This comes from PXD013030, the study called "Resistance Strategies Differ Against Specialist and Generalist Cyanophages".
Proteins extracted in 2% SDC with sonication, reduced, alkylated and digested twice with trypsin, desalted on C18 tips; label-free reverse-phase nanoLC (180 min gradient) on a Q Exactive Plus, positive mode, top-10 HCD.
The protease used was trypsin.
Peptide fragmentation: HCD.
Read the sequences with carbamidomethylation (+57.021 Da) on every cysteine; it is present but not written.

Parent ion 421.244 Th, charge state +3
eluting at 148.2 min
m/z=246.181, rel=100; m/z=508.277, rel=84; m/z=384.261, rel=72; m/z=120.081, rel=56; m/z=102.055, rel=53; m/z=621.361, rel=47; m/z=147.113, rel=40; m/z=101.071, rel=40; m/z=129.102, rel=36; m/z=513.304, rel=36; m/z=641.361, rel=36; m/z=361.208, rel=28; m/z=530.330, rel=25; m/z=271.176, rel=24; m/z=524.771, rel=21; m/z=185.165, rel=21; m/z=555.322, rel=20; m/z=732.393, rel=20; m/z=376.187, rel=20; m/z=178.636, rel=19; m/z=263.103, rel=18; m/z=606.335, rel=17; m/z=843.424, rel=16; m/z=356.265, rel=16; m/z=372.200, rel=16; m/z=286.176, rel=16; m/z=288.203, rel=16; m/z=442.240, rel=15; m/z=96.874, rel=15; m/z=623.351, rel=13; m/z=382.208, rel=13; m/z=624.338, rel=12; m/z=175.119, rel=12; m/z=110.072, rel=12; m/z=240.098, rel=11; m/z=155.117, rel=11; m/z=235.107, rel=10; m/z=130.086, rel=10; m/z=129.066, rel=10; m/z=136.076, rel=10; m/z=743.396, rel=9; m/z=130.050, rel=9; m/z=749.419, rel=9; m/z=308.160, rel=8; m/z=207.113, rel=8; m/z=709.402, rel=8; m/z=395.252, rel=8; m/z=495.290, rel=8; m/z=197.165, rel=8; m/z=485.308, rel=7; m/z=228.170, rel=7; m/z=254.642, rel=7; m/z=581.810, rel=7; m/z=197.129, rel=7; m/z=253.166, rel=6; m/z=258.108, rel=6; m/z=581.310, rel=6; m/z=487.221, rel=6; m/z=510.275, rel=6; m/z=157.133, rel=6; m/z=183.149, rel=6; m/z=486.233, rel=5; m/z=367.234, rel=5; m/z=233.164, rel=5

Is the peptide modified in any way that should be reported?
Nope.

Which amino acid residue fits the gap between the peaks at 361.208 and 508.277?
The gap amounts to 147.069; the matching residue is phenylalanine (F) at residue mass 147.068.

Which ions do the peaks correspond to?
y1+	147.11
y2+	246.18
y3+	361.21
y4+	508.28
y4++	254.64
y5+	621.36
y6+	749.42
b3+	271.18
b4+	384.26
b5+	513.30
b6+	641.36
y1-H2O+	129.10
y1-NH3+	130.09
y2-H2O+	228.17
y6-NH3+	732.39
b3-H2O+	253.17
b4-NH3+	367.23
b5-H2O+	495.29
b6-H2O+	623.35
b6-NH3+	624.34
a4+	356.27
a5+	485.31
FD-CO internal	235.11
EQ-H2O internal	240.10
EQ internal	258.11
FD internal	263.10
LFD internal	376.19
imm(Q)	101.07
imm(E)	102.06
imm(F)	120.08

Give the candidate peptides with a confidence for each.
KAAIEQLFDVK
Match probability: 99%

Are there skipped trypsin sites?
1 found, after K1.

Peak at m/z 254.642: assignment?
At m/z 254.642: y4++, corresponding to the last 4 residues (FDVK), charge 2+.

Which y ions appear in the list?
y1, y2, y3, y4, y5 and y6.

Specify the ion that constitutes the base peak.
m/z 246.181 is y2+: the last 2 residues (VK), charge 1+.